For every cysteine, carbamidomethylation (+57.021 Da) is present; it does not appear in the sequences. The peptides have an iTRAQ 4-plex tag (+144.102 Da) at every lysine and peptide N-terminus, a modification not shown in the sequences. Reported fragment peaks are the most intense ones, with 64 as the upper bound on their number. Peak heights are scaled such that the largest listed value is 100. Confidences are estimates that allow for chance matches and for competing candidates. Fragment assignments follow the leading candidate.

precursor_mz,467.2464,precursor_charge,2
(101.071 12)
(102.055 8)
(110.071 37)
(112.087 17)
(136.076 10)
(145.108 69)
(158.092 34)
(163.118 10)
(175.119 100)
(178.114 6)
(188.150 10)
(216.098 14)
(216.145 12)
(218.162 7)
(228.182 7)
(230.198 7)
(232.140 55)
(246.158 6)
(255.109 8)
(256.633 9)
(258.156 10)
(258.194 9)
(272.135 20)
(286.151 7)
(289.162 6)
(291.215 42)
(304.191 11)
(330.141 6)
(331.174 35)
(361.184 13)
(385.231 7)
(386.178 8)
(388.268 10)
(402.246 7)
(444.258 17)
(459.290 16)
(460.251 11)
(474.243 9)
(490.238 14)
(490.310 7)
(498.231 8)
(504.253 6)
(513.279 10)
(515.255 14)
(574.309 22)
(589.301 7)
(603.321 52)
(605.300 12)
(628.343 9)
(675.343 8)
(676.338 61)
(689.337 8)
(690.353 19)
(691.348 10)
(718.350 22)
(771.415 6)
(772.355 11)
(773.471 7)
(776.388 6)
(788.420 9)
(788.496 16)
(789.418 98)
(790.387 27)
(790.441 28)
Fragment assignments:
y1 175.119
y2 289.162
y4 490.238
y5 603.321
y6 718.350
b1 216.145
b2 331.174
b3 444.258
y1-NH3 158.092
y2-NH3 272.135
y3-NH3 386.178
b4-H2O 513.279
a1 188.150
Imm-R-NH3 112.087
whole tag 145.108
Assignment: ADLSNNR (confidence 99%)
Modified residues: only the fixed ones; Elemental formula: C34[13C]3H64N13[15N]O14; Calculated mass: 932.4797 Da; Precursor error: -1.6 ppm; Intensity explained: 36%; Cleavages seen: 5 of 6; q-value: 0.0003; Protein: Beta-glucuronidase (Gusb, P12265); Residues: 49-55; Taxon: Mus musculus; Stretches of unproven order: S4-N5

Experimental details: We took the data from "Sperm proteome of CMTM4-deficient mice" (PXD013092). The material is from Mus musculus. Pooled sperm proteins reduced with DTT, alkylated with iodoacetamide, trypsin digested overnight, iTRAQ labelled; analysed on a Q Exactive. Recorded for this sample: material: sperm; itraq mix: Cmtm4 knockout and wild type. The digesting enzyme was trypsin. Instrument = Q Exactive.